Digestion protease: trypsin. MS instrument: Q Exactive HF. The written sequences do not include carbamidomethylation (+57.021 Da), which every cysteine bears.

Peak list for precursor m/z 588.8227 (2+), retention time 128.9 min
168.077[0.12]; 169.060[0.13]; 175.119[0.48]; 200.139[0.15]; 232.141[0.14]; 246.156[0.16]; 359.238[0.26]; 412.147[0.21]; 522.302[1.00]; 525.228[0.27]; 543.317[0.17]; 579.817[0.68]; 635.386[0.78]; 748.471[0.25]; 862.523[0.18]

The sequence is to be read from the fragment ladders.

The 2+ precursor at m/z 588.8227 corresponds to a neutral mass of 1175.631 Da.

y series, C-terminal end first, starting from the mass of water plus a proton (19.018):
y1 175.119: +156.101 = R
y2 246.156: +71.037 = A
y3 359.238: +113.082 = L/I
y4 522.302: +163.064 = Y
y5 635.386: +113.084 = L/I
y6 748.471: +113.085 = L/I
Last y -> MH+ (whole peptide): 428.17 = a gap (residues unknown)

Together the steps give (428.17 Da)LLYLAR, with each open stretch written as its mass. L = Leu or Ile.

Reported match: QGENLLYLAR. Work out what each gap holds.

428.17 Da is QGEN, whose residues add up to 428.166.
Total: 1175.630 Da calculated, 1175.631 Da from the precursor.

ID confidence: very strong, 99%
Labelled peaks: 522.302: y4; 635.386: y5; 579.817: precursor-H2O++; 175.119: y1; 525.228: b5-NH3; 359.238: y3; 748.471: y6; 412.147: b4-NH3; 246.156: y2; 169.060: b2-NH3; 168.077: b2-H2O